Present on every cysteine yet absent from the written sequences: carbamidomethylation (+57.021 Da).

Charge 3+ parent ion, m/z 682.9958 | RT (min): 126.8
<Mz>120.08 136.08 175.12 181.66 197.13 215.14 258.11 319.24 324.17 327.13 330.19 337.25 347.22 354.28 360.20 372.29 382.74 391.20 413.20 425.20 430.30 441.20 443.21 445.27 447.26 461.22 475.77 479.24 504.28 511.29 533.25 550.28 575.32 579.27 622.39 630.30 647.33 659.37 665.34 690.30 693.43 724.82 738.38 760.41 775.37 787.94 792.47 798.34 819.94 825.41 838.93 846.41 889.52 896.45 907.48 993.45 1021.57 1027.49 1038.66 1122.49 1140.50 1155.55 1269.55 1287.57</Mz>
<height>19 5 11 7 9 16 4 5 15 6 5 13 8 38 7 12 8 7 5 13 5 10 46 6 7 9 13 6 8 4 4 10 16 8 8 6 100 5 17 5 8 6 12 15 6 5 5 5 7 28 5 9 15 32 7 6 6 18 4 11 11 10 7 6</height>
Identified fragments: [(647.33, "y5"), (120.08, "immonium F"), (215.14, "a2"), (760.41, "y6"), (324.17, "y5^2+"), (1122.49, "b10-18"), (1140.50, "b10"), (175.12, "y1"), (550.28, "y4"), (846.41, "b8-18"), (360.20, "y3"), (907.48, "y7"), (1269.55, "b11-18"), (1287.57, "b11"), (630.30, "y5-17"), (775.37, "b7-18"), (993.45, "b9-18"), (533.25, "y4-17")]
Leading candidate: ELEGVHQAM(+15.99)EFLPW(+3.99)ANR
Estimated probability: 40%
Runners-up: anything else (confidence 60%)

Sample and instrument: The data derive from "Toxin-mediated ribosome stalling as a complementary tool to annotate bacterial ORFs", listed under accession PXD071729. Organism(s): Mycobacterium tuberculosis H37Rv. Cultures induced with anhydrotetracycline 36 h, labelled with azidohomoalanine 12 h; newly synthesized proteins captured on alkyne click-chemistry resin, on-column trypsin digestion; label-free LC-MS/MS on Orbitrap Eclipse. Peptides were produced with trypsin as the protease. These spectra were measured on Orbitrap Eclipse.